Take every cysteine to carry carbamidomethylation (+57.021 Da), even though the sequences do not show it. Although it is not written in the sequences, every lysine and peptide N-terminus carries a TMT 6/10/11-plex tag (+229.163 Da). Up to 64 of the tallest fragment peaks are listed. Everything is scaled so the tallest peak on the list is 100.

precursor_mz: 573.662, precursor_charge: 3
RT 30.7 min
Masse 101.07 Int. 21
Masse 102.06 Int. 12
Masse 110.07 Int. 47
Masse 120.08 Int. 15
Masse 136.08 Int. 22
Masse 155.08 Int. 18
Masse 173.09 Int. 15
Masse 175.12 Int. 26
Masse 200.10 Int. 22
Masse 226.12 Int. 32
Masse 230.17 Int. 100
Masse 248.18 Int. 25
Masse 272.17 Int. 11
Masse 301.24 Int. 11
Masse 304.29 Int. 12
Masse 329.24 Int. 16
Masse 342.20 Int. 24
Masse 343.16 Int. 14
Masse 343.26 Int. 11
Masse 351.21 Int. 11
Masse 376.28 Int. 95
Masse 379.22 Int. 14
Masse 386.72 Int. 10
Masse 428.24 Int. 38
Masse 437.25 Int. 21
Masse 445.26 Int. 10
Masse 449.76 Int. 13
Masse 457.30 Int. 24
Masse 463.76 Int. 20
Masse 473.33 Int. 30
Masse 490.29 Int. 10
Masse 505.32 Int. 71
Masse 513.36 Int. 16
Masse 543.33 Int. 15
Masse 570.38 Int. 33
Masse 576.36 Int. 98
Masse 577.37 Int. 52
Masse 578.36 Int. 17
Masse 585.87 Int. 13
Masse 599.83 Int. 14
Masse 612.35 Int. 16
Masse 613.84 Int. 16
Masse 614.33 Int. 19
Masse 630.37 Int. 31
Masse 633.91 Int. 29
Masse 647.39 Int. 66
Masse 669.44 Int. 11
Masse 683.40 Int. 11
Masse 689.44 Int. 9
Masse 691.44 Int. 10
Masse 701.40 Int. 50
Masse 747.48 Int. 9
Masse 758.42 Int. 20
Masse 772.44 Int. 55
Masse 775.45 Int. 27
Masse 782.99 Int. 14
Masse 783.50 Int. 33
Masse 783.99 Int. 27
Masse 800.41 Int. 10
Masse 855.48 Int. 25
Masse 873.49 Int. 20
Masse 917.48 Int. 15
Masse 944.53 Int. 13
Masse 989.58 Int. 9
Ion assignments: [(101.07, "imm. Q"), (102.06, "imm. E"), (230.17, "tag ion"), (376.28, "y1"), (379.22, "y5-18(2+)"), (505.32, "y2"), (543.33, "b3"), (576.36, "y3"), (612.35, "b4-18"), (630.37, "b4"), (647.39, "y4"), (683.40, "b5-18"), (701.40, "b5"), (758.42, "y5-17"), (772.44, "b6"), (775.45, "y5"), (855.48, "b7-18"), (873.49, "b7"), (944.53, "b8")]
Putative peptide: EALSAATAQAAEK [99%]
PTMs: only the fixed ones; Formula: C68[13C]8H129N17[15N]2O25; Explained intensity: 47%; Order taken from the database: E1-L3

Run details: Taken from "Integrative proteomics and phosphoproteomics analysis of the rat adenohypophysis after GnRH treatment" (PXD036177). Sample: Rattus norvegicus. Sample details: material: adenohypophysis; multiplexed conditions: negative control and GnRH (gonadorelin) treated. Cleavage enzyme: trypsin. The instrument was Q Exactive HF, and the fragmentation method was HCD.